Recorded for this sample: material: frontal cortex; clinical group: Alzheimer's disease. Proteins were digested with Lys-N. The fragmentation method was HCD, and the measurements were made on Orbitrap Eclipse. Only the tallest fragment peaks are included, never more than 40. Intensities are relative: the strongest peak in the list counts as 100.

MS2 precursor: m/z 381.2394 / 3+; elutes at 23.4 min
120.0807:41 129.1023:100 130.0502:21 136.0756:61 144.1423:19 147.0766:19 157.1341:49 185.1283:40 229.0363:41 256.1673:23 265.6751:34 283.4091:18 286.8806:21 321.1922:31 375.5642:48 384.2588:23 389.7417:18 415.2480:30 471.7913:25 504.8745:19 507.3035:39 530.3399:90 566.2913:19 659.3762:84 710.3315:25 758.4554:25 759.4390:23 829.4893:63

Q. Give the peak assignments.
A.
| m/z | ion |
|---|---|
| 530.3399 | y5 |
| 265.6751 | y5(2+) |
| 659.3762 | y6 +E |
| 758.4554 | y7 +V |
| 829.4893 | y8 +A |
| 415.2480 | y8(2+) |
| 471.7913 | y9(2+) +L |
| 507.3035 | y10(2+) +A |
| 384.2588 | b4 |
| 321.1922 | y6-18(2+) |
| 375.5642 | precursor-17(3+) |
| 157.1341 | internal AL-28 |
| 185.1283 | internal AL |
| 256.1673 | internal ALA |

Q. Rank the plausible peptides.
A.
  KALAVEGKRIG	very strong

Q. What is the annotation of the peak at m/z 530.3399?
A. Peak m/z 530.3399 -> y5: the last 5 residues (GKRIG), charge 1+.

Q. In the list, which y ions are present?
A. y5, y6, y7, y8, y9 and y10.

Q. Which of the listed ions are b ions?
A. b4.

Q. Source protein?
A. Spectrin beta chain, non-erythrocytic 1 (SPTBN1, Q01082), residues 281 to 291 (shared; other genes: 2).